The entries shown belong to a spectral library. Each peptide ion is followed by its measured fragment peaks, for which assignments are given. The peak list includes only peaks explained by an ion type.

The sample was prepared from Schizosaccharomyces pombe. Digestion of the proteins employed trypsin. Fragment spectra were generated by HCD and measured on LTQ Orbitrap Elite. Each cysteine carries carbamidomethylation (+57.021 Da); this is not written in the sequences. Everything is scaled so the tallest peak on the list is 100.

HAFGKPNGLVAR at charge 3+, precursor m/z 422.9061
120.081 4 imm. F
175.119 10 y1
181.108 40 a2
186.124 44 int(GK)
191.118 10 int(AF-CO)
209.103 86 b2
212.103 6 int(PN)
219.113 4 int(AF)
246.156 9 y2
319.674 10 b6 2+
333.192 13 int(FGK)
338.161 12 b3-H2O
345.224 25 y3
355.204 8 y7-NH3 2+
356.171 10 b3
363.716 52 y7 2+
368.182 19 b7-NH3 2+
396.694 4 b8-NH3 2+
413.192 11 b4
416.904 20 precursor-H2O 3+
417.234 40 precursor-NH3 3+
427.763 12 y8 2+
456.274 16 y9 2+
458.308 11 y4
461.747 5 b9 2+
515.330 40 y5
521.297 6 y10-NH3 2+
529.809 72 y10 2+
541.288 18 b5
556.814 4 y11-NH3 2+
565.327 78 y11 2+
629.373 29 y6
709.398 6 y7-NH3
726.425 100 y7
911.542 7 y9
P(correct): 99%